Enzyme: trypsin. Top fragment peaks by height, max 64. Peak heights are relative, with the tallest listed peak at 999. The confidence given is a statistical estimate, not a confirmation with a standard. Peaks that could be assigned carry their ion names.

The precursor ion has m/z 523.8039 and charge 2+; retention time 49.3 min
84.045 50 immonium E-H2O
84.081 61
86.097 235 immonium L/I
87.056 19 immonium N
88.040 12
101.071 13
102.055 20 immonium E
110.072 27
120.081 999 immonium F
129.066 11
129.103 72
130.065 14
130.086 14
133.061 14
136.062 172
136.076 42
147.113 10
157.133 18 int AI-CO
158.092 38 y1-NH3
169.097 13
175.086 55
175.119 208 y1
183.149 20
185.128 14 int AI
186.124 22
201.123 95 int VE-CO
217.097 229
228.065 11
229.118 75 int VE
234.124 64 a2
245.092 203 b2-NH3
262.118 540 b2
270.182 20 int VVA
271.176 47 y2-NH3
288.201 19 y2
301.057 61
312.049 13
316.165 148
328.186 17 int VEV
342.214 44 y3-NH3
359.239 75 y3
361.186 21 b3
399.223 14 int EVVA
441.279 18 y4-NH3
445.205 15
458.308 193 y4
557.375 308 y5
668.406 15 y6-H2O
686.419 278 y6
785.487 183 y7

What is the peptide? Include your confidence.
FNVEVVAIR
Confidence: 0.99

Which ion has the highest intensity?
mz=120.081; ion=immonium F; description=the immonium ion of phenylalanine

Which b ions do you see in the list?
b2 and b3.

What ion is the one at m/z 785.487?
m/z 785.487 represents y7, namely the last 7 residues (VEVVAIR), charge 1+.

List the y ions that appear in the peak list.
y1, y2, y3, y4, y5, y6 and y7.